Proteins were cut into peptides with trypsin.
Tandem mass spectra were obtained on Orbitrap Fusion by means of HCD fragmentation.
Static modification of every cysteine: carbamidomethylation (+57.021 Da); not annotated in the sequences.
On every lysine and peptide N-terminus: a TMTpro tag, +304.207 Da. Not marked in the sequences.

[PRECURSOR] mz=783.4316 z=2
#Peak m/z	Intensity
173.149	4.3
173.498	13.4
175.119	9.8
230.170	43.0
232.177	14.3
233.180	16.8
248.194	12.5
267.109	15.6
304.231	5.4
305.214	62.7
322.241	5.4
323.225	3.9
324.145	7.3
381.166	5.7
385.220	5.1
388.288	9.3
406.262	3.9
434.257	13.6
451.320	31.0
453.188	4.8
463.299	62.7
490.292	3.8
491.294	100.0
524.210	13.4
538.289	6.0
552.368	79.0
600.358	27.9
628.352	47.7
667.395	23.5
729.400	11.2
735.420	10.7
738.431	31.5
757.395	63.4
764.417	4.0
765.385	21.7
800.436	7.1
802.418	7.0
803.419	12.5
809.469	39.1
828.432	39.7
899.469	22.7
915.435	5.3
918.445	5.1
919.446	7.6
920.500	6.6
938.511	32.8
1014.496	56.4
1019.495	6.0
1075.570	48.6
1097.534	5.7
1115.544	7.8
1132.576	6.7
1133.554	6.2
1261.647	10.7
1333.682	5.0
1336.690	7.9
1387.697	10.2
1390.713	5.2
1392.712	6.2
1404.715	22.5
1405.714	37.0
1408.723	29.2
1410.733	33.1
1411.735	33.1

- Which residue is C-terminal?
  K = lysine.

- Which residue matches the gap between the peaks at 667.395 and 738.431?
  A difference of 71.036 is observed; it matches alanine (A), residue mass 71.037.

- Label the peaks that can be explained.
  y1 +K 451.32, y2 +T 552.37, y3 +D 667.40, y4 +A 738.43, y5 +A 809.47, y6 +E 938.51, y7 +H 1075.57, y7++ 538.29, b1 +W 491.29, b2 +H 628.35, b3 +E 757.40, b4 +A 828.43, b5 +A 899.47, b6 +D 1014.50, b7 +T 1115.54, y6-H2O 920.50, b7-H2O 1097.53, a1 463.30, a2 600.36, a3 729.40, a4 800.44, int HE 267.11, tag ion 305.21

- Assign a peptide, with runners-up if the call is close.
  WHEAADTK (prob. 99%)

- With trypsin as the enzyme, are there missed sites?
  Missed cleavages: none.

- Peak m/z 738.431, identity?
  The m/z 738.431 peak is y4, meaning the last 4 residues (ADTK), charge 1+.

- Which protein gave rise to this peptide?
  Dihydropyrimidinase-related protein 1 (Crmp1, Q62950), residues 123 to 130.